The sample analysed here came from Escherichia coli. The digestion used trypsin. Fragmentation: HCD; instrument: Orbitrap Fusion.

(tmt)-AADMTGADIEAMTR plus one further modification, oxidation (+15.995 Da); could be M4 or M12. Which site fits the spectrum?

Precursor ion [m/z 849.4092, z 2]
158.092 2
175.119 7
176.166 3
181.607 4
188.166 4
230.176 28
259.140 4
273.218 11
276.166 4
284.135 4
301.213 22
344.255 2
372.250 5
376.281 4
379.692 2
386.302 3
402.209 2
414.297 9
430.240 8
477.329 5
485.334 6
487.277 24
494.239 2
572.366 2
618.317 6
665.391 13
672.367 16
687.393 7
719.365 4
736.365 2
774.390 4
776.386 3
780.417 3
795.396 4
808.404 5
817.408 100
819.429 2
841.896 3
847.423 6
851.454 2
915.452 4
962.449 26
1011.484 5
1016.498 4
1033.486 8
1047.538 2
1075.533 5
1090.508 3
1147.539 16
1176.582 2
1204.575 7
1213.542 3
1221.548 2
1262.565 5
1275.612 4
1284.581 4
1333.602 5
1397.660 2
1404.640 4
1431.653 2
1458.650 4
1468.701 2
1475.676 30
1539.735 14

ion(s): b7 at 847.423, b8 at 962.449 and b10 at 1204.575 | fits: M12 | does not fit: M4. The residue carrying it is M12: (tmt)-AADMTGADIEAM(ox)TR.

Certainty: almost certain
Fragment matches: y1 at 175.119 | y2 at 276.166 | y4 at 494.239 | y6 at 736.365 | b1 at 301.213 | b2 at 372.250 | b3 at 487.277 | b4 at 618.317 | b5 at 719.365 | b6 at 776.386 | b7 at 847.423 | b8 at 962.449 | b9 at 1075.533 | b10 at 1204.575 | b11 at 1275.612 | y1-NH3 at 158.092 | y2-NH3 at 259.140 | y4-CH4SO at 430.240 | y6-CH4SO at 672.367 | y9-CH4SO at 915.452 | y10-CH4SO at 1016.498 | y11-CH4SO at 1147.539 | y12-CH4SO at 1262.565 | b12-H2O at 1404.640 | a2 at 344.255 | a7 at 819.429 | a9 at 1047.538 | a10 at 1176.582 | prec-CH4SO++ at 817.408
Likely co-fragmented peptide: (tmt)-AIASDC(cam)ADGMTK(tmt) (2+, m/z 849.44): y2 at 477.329 | b3 at 485.334 | b4 at 572.366 | y4 at 665.391 | b5 at 687.393 | y5 at 780.417 | y6 at 851.454 | y7 at 1011.484 | b8 at 1033.486 | b9 at 1090.508 | y9 at 1213.542 | b10 at 1221.548 | y10 at 1284.581 | y11 at 1397.660